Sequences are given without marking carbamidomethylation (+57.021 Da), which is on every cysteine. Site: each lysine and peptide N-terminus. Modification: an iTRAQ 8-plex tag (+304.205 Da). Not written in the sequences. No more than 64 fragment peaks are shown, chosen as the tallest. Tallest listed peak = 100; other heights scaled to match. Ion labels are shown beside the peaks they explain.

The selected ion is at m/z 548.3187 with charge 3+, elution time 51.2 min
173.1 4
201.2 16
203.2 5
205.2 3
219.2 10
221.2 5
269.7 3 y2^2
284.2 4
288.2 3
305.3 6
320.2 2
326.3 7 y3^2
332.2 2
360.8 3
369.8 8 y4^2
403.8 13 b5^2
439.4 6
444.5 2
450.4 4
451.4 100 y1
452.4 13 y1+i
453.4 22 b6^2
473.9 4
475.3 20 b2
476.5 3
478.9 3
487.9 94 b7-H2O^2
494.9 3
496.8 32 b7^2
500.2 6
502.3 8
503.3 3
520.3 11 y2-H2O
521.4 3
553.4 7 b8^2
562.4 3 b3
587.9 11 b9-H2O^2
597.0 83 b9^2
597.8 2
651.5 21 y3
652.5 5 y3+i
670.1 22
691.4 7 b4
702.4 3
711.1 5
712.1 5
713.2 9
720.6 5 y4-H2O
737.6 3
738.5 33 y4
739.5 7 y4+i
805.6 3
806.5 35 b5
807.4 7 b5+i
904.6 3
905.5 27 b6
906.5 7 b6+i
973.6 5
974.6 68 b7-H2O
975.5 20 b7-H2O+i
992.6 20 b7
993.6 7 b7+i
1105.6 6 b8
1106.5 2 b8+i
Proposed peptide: GLSEDVSISK, confident
Share of listed intensity explained: 81%
Backbone bonds with an ion: 8 of 9
Protein match: 116 kDa U5 small nuclear ribonucleoprotein component (Eftud2, F1LM66)
Measured neutral mass: 1641.934 Da

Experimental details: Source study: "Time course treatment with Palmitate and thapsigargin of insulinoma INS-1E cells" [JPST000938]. Sample species: Rattus rattus. Sample details: material: INS-1E insulinoma cells; strain: INS-1E. Proteolysis: trypsin. Spectra were acquired by CID fragmentation; the instrument was LTQ Orbitrap Velos. MS2 resolution: low (0.5 m/z tolerance).